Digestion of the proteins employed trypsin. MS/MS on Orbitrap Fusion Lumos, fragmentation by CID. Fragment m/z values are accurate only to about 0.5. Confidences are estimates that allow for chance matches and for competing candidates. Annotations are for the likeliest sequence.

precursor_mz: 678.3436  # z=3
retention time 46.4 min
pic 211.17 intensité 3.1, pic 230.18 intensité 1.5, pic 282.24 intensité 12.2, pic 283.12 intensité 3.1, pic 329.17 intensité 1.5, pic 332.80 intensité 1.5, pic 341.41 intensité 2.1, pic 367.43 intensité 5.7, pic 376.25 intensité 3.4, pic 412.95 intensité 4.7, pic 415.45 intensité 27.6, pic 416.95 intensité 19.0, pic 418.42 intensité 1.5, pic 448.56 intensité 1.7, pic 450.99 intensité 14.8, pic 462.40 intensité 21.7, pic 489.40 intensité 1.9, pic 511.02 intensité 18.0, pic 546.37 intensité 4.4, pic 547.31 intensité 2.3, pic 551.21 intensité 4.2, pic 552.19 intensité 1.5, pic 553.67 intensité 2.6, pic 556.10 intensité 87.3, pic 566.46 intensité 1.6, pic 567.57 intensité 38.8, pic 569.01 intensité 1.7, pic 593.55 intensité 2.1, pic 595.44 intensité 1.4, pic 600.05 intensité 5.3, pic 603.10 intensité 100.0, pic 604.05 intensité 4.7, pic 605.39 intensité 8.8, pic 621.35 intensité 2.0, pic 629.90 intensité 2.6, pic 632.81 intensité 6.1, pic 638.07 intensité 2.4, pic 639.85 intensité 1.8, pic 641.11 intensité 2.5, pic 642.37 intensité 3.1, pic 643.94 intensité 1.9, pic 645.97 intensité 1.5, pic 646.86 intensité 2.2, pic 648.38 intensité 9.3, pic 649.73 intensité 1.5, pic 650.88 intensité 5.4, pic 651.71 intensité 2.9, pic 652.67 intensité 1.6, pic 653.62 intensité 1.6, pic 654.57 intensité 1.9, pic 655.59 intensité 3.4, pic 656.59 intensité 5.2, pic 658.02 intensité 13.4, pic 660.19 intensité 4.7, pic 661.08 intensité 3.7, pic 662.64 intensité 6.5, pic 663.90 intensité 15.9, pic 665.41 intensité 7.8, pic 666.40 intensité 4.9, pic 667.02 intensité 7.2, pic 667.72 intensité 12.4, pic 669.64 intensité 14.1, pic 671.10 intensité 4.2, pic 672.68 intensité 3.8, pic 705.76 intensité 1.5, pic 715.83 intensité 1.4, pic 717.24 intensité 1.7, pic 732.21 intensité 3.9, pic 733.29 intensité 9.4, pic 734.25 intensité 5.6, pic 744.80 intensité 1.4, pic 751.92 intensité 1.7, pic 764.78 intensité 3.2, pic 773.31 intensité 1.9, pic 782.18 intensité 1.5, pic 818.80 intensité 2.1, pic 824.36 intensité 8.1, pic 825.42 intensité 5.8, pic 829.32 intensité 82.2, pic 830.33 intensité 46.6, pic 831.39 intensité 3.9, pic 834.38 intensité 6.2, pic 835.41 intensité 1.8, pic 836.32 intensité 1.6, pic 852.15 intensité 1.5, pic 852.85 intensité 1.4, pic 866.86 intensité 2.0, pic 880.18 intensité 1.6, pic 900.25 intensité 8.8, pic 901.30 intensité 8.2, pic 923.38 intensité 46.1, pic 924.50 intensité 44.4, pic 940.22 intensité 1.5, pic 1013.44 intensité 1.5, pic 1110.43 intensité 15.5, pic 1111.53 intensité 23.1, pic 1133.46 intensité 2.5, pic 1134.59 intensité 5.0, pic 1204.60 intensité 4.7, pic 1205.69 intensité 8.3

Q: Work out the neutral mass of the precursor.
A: Mass (neutral) 2032.009 Da, computed as (m/z − 1.00728) × 3.

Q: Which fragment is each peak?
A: 732.21 [y7]; 829.32 [y8]; 415.45 [y8²⁺]; 900.25 [y9]; 450.99 [y9²⁺]; 1013.44 [y10]; 1110.43 [y11]; 556.10 [y11²⁺]; 605.39 [y12²⁺]; 551.21 [b3]; 824.36 [b5]; 923.38 [b6]; 462.40 [b6²⁺]; 1133.46 [b8]; 567.57 [b8²⁺]; 1204.60 [b9]; 603.10 [b9²⁺]; 733.29 [y14-NH3²⁺ or y14-H2O²⁺]; 552.19 [b3 iso1]; 830.33 [y8 iso1]

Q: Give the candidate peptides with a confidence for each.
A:
1) (+229.16)-SYALC(+57.02)VPLAPGEGC(+57.02)GPR, 0.99

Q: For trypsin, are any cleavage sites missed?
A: Count: 0.

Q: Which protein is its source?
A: UMP-CMP kinase 2, mitochondrial (Cmpk2, Q3U5Q7), residues 72 to 88.